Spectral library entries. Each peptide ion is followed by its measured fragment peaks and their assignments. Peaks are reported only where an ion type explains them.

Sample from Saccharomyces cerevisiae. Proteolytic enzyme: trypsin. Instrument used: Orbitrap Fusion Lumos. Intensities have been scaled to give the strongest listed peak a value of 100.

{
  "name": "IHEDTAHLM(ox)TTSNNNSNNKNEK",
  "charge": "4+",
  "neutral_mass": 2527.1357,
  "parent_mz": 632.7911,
  "peak_list": [[110.071, 26.0, "Imm-H"], [129.102, 19.4, "y1-H2O"], [147.113, 14.6, "y1"], [223.155, 17.3, "a2"], [251.150, 78.4, "b2"], [276.156, 9.8, "y2"], [380.193, 13.8, "b3"], [390.199, 14.9, "y3"], [402.686, 20.7, "b7²⁺"], [417.209, 10.1, "y7²⁺"], [532.746, 15.5, "b9²⁺"], [604.520, 85.5, "y21⁴⁺"], [604.771, 100.0, "y21⁴⁺ 13C"], [605.021, 86.3, "y21⁴⁺ 13C2"], [616.794, 15.5, "precursor-CH4SO⁴⁺"], [617.045, 9.6, "precursor-CH4SO⁴⁺ 13C"], [628.540, 14.4, "precursor-NH3⁴⁺"], [649.294, 9.5, "b6-H2O"], [667.307, 19.8, "b6"], [682.319, 9.9, "y12²⁺"], [716.992, 23.5, "y19³⁺"], [724.328, 10.1, "y13-NH3²⁺"], [732.842, 17.3, "y13²⁺"], [733.342, 18.6, "y13²⁺ 13C"], [734.332, 11.7, "b13²⁺"], [746.385, 31.0, "y6"], [760.004, 72.9, "y20³⁺"], [774.360, 13.9, "y14-CH4SO²⁺"], [804.367, 10.0, "b7"], [805.692, 9.3, "y21³⁺"], [806.354, 29.0, "y14²⁺"], [816.387, 12.3, "y7-NH3"], [833.413, 42.3, "y7"], [947.458, 16.6, "y8"]]
}
Certainty: 0.99

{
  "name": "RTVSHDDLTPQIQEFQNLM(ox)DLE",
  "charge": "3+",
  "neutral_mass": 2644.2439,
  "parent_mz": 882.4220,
  "peak_list": [[120.081, 7.9, "Imm-F"], [148.061, 11.4, "y1"], [187.108, 11.1, "internal VS"], [201.123, 19.7, "internal TV"], [226.118, 20.8, "internal PQ"], [228.134, 5.7, "internal NL"], [229.118, 8.2, "internal DL"], [261.144, 11.1, "y2"], [263.069, 15.3, "internal M(ox)D"], [339.202, 8.6, "internal PQI"], [376.152, 20.9, "internal LM(ox)D"], [405.177, 6.2, "internal QEF"], [406.188, 56.5, "b7²⁺"], [462.730, 28.2, "b8²⁺"], [467.260, 10.5, "internal PQIQ"], [490.197, 7.7, "internal NLM(ox)D"], [504.248, 36.7, "b9-H2O²⁺"], [513.254, 35.6, "b9²⁺"], [523.206, 6.2, "y4"], [581.315, 7.8, "b5"], [596.304, 12.4, "internal PQIQE"], [625.810, 44.8, "b11²⁺"], [682.354, 19.4, "b12²⁺"], [696.342, 12.6, "b6"], [746.382, 15.3, "b13²⁺"], [810.903, 28.6, "b14²⁺"], [884.435, 12.4, "b15²⁺"], [924.454, 18.8, "b8"], [948.469, 14.0, "b16²⁺"], [996.982, 8.8, "b17-NH3²⁺"], [997.500, 14.7, "a9"], [1005.491, 24.8, "b17²⁺"], [1007.492, 32.1, "b9-H2O"], [1025.501, 100.0, "b9"], [1053.526, 6.7, "b18-NH3²⁺"], [1062.031, 16.1, "b18²⁺"], [1193.060, 9.2, "b20²⁺"], [1193.561, 15.2, "b20²⁺ 13C"], [1218.556, 6.1, "y10-CH4SO"], [1250.610, 13.7, "b11"], [1363.698, 15.0, "b12"]]
}
Certainty: 0.99

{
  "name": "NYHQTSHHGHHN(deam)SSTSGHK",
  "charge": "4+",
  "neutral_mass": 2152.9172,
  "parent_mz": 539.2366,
  "peak_list": [[110.071, 53.1, "Imm-H"], [129.102, 15.9, "y1-H2O"], [147.112, 18.8, "y1"], [250.118, 60.6, "a2"], [415.173, 17.9, "b3"], [469.207, 16.2, "y9-H2O²⁺"], [469.962, 18.4, "y17⁴⁺"], [478.217, 17.0, "y9²⁺"], [484.536, 34.0, "b12³⁺"], [510.729, 14.4, "y18⁴⁺"], [534.734, 66.9, "precursor-H2O⁴⁺"], [534.984, 91.2, "precursor-NH3⁴⁺"], [575.254, 26.6, "y11²⁺"], [600.260, 30.6, "b10²⁺"], [616.303, 26.3, "y6"], [626.280, 80.5, "y17³⁺"], [643.788, 21.0, "y12²⁺"], [703.337, 100.0, "y7"], [818.365, 30.1, "y8"], [935.890, 12.1, "b17²⁺"]]
}
Certainty: 0.98

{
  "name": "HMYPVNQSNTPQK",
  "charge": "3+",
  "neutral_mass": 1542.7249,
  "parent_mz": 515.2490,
  "peak_list": [[110.071, 12.2, "Imm-H"], [129.102, 9.9, "y1-H2O"], [130.086, 5.2, "y1-NH3"], [147.113, 14.0, "y1"], [226.119, 8.1, "internal PQ"], [243.108, 5.2, "internal NQ"], [265.115, 12.4, "b4²⁺"], [269.106, 21.3, "b2"], [314.649, 3.5, "b5²⁺"], [372.224, 34.0, "y3"], [392.700, 5.5, "y7-H2O²⁺"], [414.159, 20.9, "b3-H2O"], [432.170, 100.0, "b3"], [441.208, 4.9, "internal NTPQ"], [473.271, 9.0, "y4"], [529.222, 11.0, "b4"], [570.289, 3.7, "y5-NH3"], [587.315, 16.4, "y5"], [628.291, 36.2, "b5"], [656.334, 4.1, "y6-H2O"], [674.347, 46.3, "y6"], [742.336, 12.0, "b6"], [785.381, 11.7, "y7-NH3"], [802.405, 15.0, "y7"], [870.393, 3.7, "b7"], [899.423, 10.7, "y8-NH3"], [916.448, 25.0, "y8"]]
}
Certainty: 0.99

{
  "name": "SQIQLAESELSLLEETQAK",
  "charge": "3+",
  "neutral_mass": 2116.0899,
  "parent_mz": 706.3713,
  "peak_list": [[129.102, 4.3, "y1-H2O"], [147.113, 5.0, "y1"], [199.071, 8.2, "b2-NH3"], [201.087, 3.8, "internal AE"], [201.123, 11.5, "y2-NH3"], [215.139, 4.2, "internal EL-CO"], [216.098, 39.0, "b2"], [217.082, 5.9, "internal ES"], [218.150, 8.8, "y2"], [230.113, 3.3, "internal TQ"], [242.150, 8.9, "internal QI"], [243.134, 7.2, "internal EL"], [312.155, 3.5, "b3-NH3"], [328.198, 3.9, "y3-H2O"], [329.182, 18.0, "b3"], [346.208, 10.8, "y3"], [355.234, 4.1, "internal IQL"], [442.230, 3.5, "internal QLAE"], [447.256, 24.7, "y4"], [457.241, 13.2, "b4"], [553.297, 5.1, "b5-NH3"], [558.286, 5.0, "y5-H2O"], [570.325, 21.6, "b5"], [576.299, 32.9, "y5"], [623.352, 4.7, "b6-H2O"], [624.335, 5.5, "b6-NH3"], [641.363, 18.6, "b6"], [687.332, 13.5, "y6-H2O"], [753.378, 5.5, "b7-NH3"], [770.405, 19.0, "b7"], [800.416, 5.2, "y7-H2O"], [818.426, 100.0, "y7"], [839.426, 9.9, "b8-H2O"], [857.437, 8.6, "b8"], [931.511, 31.4, "y8"], [968.469, 15.8, "b9-H2O"], [986.480, 18.9, "b9"], [1000.532, 5.2, "y9-H2O"], [1018.542, 48.5, "y9"], [1099.561, 4.5, "b10"], [1131.626, 9.9, "y10"], [1168.585, 14.2, "b11-H2O"], [1186.588, 6.1, "b11"]]
}
Certainty: 0.99